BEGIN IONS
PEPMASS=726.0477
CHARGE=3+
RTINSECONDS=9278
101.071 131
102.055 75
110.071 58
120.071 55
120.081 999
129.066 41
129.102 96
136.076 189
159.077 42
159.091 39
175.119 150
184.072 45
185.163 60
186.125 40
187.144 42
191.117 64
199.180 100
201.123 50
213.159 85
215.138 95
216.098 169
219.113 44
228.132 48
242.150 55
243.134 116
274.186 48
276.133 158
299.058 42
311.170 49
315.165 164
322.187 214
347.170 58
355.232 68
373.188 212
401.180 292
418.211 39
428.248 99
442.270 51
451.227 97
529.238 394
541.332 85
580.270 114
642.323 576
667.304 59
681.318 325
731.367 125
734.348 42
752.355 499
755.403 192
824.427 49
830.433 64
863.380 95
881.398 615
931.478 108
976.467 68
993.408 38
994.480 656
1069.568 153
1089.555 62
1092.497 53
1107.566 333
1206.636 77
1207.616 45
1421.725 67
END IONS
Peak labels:
- 175.12: y1 +R
- 322.19: y2 +F
- 451.23: y3 +E
- 580.27: y4 +E
- 681.32: y5 +T
- 752.36: y6 +A
- 881.40: y7 +E
- 994.48: y8 +L
- 1107.57: y9 +I
- 1206.64: y10 +V
- 1421.73: y12 +SQ
- 401.18: b4
- 529.24: b5 +Q
- 642.32: b6 +L
- 755.40: b7 +I
- 1069.57: b10 +SQV
- 734.35: y6-H2O
- 863.38: y7-H2O
- 976.47: y8-H2O
- 1089.56: y9-H2O
- 824.43: b8-H2O
- 373.19: a4
- 185.16: VI-CO internal
- 191.12: AF-CO internal
- 201.12: IS internal
- 213.16: VI internal
- 215.14: LE-CO internal
- 216.10: SQ internal
- 219.11: AF internal
- 228.13: QV internal
- 242.15: QL internal
- 243.13: LE internal
- 276.13: FQ internal
- 315.17: SQV internal
- 347.17: AFQ internal
- 355.23: QLI internal
- 418.21: AAFQ internal
- 428.25: ISQV internal
- 101.07: imm. Q
- 102.06: imm. E
- 120.08: imm. F
Ranked matches:
1. [-17.0265]-QAAFQLISQVILEATEEFR: 99%
PTMs: cyclisation to pyroglutamate on the N-terminus
Precursor error: +0.0 ppm
Intensity explained: 84%
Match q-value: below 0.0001
Source protein: A-kinase anchor protein 1, mitochondrial (Akap1, O08715)
Measured neutral mass: 2175.121 Da
Residues the ladder does not order: Q1-F4, S8-Q9

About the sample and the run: The sample analysed here came from Mus musculus. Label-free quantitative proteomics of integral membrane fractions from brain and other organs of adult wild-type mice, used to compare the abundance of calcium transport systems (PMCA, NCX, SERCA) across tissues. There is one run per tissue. The sample: genotype: wild type; material: lung; extract: integral membrane fraction (carbonate-extracted); time: adult. The enzyme used for digestion was trypsin.